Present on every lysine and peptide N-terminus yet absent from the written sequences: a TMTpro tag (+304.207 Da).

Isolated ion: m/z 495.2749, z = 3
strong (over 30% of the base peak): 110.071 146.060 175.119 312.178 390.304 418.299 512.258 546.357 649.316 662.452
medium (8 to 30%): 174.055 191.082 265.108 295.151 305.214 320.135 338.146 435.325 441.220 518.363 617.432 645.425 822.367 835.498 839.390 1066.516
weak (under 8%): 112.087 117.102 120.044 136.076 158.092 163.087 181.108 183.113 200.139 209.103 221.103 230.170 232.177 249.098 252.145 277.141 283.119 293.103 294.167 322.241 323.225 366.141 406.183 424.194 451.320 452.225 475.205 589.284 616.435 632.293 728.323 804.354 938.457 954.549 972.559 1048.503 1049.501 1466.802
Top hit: IQVW[Trp->Kynurenin]HAEHR
Estimated confidence: 90%
Other possibilities: none found
Mods: oxidation to kynurenine on W4 | Molecular formula: C60[13C]7H103N19[15N]2O17 | Calculated mass: 1482.8016 Da | Error: +0.8 ppm | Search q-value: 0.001 | Protein: Ezrin (Ezr, P26040) | Protein's organism: Mus musculus | Observed mass: 1482.803 Da
Fragment ions:
b2+	546.36
b1+	418.30
y5+	649.32
y4+	512.26
y2+	312.18
H immonium	110.07
y1+	175.12
a1+	390.30
b3+	645.43
y6+	839.39
y3+	441.22
whole tag	305.21
y2-NH3+	295.15
y6-NH3+	822.37
b4+	835.50
a2+	518.36
y8+	1066.52
a3+	617.43
HAE internal	338.15
HAE-H2O internal	320.14
y7+	938.46
y1-NH3+	158.09
HA internal	209.10
y5-NH3+	632.29
b5-H2O+	954.55
y2-H2O+	294.17
y8-NH3+	1049.50
y8-H2O+	1048.50
y3-NH3+	424.19
HAEH internal	475.21
b5+	972.56
HA-CO internal	181.11
R-NH3 immonium	112.09

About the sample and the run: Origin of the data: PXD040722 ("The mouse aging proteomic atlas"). Sample origin: Mus musculus. Sample conditions: strain: C57BL/6J; genotype: wild type; mixed in run: ages 6, 15, 24 and 30 months. Proteolytic enzyme: trypsin. Recorded on Orbitrap Fusion Lumos.